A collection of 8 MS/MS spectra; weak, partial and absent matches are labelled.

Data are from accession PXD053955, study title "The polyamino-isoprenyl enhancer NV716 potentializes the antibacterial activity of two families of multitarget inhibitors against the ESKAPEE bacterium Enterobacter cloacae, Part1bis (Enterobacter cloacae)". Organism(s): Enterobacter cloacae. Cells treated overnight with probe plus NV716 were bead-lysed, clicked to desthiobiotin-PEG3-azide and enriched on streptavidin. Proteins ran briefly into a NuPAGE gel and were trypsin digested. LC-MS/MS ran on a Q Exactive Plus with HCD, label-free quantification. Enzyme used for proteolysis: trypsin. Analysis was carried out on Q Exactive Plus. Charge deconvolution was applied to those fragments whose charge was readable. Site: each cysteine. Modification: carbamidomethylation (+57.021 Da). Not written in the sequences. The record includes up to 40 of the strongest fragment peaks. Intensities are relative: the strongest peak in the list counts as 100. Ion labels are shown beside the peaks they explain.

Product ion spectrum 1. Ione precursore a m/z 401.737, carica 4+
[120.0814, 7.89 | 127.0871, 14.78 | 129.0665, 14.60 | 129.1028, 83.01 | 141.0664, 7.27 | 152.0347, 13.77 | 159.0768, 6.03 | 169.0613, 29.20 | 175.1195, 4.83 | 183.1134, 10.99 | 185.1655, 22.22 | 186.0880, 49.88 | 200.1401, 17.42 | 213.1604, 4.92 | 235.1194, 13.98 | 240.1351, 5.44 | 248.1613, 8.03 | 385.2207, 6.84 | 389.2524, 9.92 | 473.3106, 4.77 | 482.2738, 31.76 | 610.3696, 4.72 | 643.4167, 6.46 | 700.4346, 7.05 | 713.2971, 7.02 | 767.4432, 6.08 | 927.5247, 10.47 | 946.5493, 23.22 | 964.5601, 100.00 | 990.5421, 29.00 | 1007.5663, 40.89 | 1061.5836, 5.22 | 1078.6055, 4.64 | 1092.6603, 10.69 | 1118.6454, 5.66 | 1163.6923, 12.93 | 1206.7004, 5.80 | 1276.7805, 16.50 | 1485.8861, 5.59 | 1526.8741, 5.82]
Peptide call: unassigned

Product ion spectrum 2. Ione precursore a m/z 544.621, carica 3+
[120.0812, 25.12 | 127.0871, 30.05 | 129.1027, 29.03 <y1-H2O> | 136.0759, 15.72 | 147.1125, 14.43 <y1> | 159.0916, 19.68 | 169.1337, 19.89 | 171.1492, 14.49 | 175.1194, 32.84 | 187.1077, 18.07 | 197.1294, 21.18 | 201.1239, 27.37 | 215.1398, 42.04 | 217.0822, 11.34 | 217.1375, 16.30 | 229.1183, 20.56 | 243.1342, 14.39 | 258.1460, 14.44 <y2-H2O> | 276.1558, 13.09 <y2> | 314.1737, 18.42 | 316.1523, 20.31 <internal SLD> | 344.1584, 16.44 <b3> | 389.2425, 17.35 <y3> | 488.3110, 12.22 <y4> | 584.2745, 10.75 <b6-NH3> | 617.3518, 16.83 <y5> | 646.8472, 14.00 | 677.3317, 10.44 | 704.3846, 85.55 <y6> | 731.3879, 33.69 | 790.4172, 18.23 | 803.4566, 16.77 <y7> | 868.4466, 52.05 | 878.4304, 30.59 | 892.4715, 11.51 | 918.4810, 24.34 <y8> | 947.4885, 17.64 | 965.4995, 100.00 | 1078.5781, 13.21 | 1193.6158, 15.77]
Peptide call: GK[Carbamyl]DLGSLDVSEVIEK (prob. 0.85)
Residues whose order the peaks leave open: G1-D3, L4-L7

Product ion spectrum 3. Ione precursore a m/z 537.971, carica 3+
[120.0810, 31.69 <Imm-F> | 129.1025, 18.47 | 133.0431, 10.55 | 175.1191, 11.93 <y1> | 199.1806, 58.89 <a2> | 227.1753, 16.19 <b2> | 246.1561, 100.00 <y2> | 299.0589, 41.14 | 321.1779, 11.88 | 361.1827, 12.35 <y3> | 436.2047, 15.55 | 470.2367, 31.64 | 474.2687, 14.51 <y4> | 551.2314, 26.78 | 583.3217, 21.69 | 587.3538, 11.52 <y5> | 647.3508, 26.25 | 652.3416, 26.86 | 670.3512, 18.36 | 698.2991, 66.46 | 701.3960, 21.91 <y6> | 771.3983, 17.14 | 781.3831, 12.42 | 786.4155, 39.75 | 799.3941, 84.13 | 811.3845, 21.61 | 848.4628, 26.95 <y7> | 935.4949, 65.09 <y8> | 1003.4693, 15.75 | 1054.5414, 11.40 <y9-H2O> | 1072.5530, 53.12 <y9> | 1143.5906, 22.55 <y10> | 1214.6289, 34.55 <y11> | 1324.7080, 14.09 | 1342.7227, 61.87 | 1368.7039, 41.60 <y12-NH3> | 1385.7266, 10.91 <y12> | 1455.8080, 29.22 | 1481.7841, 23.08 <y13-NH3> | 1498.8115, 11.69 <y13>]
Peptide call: ILK[Carbamyl]AAHSFNLLDAR (prob. 0.90)
Taxon: Enterobacter cloacae | Residues whose order the peaks leave open: none

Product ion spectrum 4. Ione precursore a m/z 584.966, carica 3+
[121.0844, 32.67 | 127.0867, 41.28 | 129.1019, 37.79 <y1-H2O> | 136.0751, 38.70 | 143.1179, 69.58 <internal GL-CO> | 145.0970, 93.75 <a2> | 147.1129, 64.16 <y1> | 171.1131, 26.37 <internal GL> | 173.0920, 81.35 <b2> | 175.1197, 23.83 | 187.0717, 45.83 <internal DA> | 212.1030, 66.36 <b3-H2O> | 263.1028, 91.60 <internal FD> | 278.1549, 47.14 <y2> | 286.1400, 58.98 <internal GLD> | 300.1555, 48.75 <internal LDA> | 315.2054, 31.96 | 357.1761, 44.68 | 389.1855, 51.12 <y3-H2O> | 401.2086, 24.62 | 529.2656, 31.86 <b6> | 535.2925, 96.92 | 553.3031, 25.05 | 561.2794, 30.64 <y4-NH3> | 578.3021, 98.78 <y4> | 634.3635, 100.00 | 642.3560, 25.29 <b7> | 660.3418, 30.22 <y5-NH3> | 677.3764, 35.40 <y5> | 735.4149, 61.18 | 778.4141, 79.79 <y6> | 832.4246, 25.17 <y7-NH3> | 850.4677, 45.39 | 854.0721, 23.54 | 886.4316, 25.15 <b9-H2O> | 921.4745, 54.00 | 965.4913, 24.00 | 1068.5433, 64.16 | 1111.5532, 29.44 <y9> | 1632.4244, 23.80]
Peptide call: ATGLDALFDATVK[Carbamyl]EMK (prob. 0.85)
Taxon: Enterobacter cloacae | Residues whose order the peaks leave open: A1-T2, G3-A6, F8-A10, K13-E14

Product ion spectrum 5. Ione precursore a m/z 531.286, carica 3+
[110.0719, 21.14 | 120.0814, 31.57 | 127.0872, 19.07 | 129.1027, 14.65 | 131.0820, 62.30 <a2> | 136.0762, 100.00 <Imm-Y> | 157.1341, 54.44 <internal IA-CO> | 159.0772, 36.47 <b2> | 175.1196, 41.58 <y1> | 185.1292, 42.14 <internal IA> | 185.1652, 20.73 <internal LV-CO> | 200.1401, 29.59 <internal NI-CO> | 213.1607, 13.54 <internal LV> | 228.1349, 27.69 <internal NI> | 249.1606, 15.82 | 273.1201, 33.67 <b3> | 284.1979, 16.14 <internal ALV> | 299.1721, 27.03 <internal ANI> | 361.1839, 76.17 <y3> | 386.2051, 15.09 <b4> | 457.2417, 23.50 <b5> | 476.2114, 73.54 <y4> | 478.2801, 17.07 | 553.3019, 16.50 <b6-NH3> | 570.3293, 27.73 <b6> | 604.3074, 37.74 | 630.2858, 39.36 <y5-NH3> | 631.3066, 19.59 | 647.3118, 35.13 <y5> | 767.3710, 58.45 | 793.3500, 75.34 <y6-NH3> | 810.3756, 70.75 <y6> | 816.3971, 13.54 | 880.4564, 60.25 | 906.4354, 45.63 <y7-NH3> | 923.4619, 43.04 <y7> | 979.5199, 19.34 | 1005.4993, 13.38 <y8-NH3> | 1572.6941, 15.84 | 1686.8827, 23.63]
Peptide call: SANIALVLYK[Carbamyl]DGER (prob. 0.90)
Taxon: Enterobacter cloacae | Residues whose order the peaks leave open: S1-A2, G12-E13

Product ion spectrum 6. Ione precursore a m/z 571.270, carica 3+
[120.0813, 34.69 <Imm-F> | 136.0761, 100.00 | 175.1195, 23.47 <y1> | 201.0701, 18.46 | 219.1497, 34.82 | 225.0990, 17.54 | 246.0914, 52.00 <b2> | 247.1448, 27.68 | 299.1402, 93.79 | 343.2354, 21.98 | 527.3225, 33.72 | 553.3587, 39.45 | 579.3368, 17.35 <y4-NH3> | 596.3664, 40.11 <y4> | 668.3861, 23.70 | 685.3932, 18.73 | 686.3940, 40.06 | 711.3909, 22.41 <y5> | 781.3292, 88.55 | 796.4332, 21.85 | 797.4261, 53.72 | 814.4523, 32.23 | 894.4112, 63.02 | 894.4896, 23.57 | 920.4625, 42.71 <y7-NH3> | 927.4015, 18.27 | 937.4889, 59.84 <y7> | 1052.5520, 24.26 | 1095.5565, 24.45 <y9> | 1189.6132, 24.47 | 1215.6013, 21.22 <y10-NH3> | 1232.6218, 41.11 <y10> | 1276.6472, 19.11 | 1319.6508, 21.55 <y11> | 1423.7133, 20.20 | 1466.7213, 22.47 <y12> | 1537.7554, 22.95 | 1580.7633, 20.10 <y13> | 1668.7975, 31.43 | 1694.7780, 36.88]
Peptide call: MNFSHGTPEDHK[Carbamyl]LR (prob. 0.85)
Residues whose order the peaks leave open: G6-T7, P8-E9, H11-L13

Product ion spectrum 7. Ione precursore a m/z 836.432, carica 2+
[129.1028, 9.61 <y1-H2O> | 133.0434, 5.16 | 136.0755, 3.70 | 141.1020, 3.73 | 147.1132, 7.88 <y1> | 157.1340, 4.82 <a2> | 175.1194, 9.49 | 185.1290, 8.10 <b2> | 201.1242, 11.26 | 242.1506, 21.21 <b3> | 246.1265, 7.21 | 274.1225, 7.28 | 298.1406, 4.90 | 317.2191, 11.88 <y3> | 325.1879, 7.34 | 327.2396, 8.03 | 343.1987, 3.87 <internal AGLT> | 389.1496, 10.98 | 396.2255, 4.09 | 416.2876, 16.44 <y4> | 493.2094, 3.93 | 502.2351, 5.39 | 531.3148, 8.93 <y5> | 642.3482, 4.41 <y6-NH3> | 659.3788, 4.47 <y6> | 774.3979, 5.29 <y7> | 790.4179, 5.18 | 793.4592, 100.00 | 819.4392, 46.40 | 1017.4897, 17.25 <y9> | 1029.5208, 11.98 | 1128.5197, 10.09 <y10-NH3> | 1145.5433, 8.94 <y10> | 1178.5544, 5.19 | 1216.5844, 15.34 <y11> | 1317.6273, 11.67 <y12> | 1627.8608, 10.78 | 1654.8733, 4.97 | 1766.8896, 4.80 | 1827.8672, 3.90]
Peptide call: LAGLTAQNEDQN[Deamidated]VGIK (prob. 0.99)
Residues whose order the peaks leave open: L1-A2, N8-E9, G14-I15

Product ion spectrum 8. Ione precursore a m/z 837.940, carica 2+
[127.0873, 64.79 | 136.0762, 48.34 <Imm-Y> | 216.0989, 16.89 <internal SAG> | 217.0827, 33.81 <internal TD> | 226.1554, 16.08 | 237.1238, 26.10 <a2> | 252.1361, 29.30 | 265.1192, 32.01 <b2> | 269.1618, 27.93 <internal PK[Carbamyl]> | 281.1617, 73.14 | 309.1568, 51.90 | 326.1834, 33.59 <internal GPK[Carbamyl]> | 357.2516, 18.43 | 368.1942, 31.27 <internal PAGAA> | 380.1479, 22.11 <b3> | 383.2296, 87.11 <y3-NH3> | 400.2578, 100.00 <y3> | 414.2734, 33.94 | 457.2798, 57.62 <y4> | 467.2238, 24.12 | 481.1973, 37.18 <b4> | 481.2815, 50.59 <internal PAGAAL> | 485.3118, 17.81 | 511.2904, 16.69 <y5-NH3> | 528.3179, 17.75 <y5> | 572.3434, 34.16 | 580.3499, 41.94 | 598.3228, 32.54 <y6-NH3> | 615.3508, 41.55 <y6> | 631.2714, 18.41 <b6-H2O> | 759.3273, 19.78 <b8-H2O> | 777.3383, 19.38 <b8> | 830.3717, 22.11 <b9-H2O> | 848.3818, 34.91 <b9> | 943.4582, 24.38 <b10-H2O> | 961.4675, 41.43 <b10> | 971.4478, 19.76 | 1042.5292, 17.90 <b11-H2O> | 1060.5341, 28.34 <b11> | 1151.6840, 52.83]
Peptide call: YTDTPAGAALVSAGPK[Carbamyl]L (prob. 0.90)
Taxon: Enterobacter cloacae | Residues whose order the peaks leave open: Y1-T2, P5-A8, P15-L17